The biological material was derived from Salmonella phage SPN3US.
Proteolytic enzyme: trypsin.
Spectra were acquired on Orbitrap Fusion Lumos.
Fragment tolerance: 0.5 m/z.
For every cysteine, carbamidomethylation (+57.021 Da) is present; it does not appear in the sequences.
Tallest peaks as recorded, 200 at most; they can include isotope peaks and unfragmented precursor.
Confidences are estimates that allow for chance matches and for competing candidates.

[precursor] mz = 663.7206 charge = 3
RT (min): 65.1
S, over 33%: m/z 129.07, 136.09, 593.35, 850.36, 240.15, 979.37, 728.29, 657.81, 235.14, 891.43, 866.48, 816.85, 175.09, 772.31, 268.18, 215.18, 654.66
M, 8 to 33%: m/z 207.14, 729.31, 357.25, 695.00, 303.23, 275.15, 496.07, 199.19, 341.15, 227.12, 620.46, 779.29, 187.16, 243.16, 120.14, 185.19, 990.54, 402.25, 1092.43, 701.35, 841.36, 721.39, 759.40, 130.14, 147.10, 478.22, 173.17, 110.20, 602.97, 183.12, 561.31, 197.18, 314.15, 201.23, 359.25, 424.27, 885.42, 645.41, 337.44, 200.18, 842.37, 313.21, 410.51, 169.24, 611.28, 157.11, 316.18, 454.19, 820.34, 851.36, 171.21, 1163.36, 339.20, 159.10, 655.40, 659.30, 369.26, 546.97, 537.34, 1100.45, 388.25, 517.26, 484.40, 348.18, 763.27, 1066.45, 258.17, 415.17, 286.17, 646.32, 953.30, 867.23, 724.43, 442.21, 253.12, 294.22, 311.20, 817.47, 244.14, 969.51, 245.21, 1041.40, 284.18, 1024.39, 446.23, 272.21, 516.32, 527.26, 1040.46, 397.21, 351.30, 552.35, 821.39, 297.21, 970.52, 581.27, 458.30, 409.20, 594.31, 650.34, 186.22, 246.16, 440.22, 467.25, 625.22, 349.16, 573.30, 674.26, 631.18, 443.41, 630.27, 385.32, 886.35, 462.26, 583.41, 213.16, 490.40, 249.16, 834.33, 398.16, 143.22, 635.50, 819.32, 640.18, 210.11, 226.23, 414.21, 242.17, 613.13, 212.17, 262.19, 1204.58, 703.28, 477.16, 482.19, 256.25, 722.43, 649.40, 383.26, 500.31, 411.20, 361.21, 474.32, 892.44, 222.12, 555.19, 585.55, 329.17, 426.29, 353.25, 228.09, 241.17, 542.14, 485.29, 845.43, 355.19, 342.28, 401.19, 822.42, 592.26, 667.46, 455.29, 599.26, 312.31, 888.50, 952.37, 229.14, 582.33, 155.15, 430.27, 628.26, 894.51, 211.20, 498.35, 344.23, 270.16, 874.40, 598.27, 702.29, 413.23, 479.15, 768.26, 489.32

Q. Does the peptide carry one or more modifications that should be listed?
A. Modifications to report: none.

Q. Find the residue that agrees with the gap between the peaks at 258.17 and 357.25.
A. Gap of 99.08 observed, consistent with residue mass 99.07 for valine (V).

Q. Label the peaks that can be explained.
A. 175.09 = y1, 383.26 = y3, 593.35 = y5, 721.39 = y6, 891.43 = y8, 990.54 = y9, 552.35 = y10++, 602.97 = y11++, 695.00 = y13++, 816.85 = y15++, 866.48 = y16++, 258.17 = b2, 357.25 = b3, 240.15 = b2-H2O, 496.07 = y9++ or y4, 657.81 = prec-H2O+++, 594.31 = y5 M+1, 722.43 = y6 M+1, 892.44 = y8 M+1

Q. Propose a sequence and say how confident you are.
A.
1. EKVDEAITLVGLKPLAHR (prob. 0.99)